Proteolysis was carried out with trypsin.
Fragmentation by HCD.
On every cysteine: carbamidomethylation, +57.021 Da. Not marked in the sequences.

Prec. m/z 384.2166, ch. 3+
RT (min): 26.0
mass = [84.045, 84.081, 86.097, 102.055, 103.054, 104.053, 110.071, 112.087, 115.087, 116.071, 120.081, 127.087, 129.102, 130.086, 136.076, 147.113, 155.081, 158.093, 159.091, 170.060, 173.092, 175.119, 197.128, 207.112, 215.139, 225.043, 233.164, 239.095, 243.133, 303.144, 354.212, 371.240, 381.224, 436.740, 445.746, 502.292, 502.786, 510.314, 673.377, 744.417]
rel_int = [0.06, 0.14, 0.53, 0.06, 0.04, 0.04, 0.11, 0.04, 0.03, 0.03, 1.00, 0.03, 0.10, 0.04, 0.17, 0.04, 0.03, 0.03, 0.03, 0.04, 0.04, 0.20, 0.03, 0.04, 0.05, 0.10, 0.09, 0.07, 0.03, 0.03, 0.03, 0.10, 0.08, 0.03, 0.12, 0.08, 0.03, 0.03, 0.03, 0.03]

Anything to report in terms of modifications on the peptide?
Negative.

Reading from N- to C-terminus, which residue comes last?
Arginine, R.

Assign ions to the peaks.
120.08 imm. F, 86.10 imm. L/I, 175.12 y1, 136.08 imm. Y, 445.75 y7^2+, 371.24 y3, 233.16 a2, 381.22 y6^2+, 502.29 y8^2+, 84.05 imm. E-18, 102.06 imm. E, 215.14 int LE-28, 112.09 imm. R-17, 243.13 int LE, 158.09 y1-17, 744.42 y6-17, 673.38 y5-17, 197.13 int PV, 354.21 y3-17, 510.31 y4-17, 436.74 y7-18^2+

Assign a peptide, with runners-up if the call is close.
  FLEAYRPVR (prob. 99%)

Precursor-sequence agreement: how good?
The calculated value is m/z 384.2171, and the resulting error is -1.3 ppm.

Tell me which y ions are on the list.
y1, y3, y6, y7 and y8.

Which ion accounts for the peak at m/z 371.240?
Ion y3 is the peak at m/z 371.240: the last 3 residues (PVR), charge 1+.

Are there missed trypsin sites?
Count: 0.